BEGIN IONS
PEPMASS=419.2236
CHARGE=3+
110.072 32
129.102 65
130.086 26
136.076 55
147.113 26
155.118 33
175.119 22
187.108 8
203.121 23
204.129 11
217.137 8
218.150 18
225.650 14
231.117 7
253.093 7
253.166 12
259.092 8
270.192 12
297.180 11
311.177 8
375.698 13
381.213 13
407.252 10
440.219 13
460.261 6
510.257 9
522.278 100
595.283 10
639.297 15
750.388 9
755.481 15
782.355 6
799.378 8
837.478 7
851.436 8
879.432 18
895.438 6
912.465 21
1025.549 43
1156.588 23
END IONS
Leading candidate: VMILSHDRER
Chance of being right: 99%
Alternatives: none close
Chemical formula: C52H90N18O16S | Precursor mass error: -1.0 ppm | Explained intensity: 26% | Cleavages seen: 6 of 9 | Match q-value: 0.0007 | Protein match: Small ribosomal subunit protein bS1c (LOC100823611, I1H638) | Observed mass: 1254.649 Da | Stretches of unproven order: S5-D7, R8-E9
Assigned peaks:
110.072,Imm-H
175.119,y1
203.121,a2
231.117,b2
460.261,y3
782.355,y6-NH3
799.378,y6
895.438,y7-NH3
912.465,y7
1025.549,y8
1156.588,y9

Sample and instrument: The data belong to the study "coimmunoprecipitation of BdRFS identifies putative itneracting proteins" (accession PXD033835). organism=Brachypodium distachyon. The sample: material: leaf; health: healthy; extract: co-immunoprecipitation eluate, in-gel trypsin digest. Protein cleavage by trypsin. Spectra from Q Exactive HF. Charge deconvolution was applied to those fragments whose charge was readable.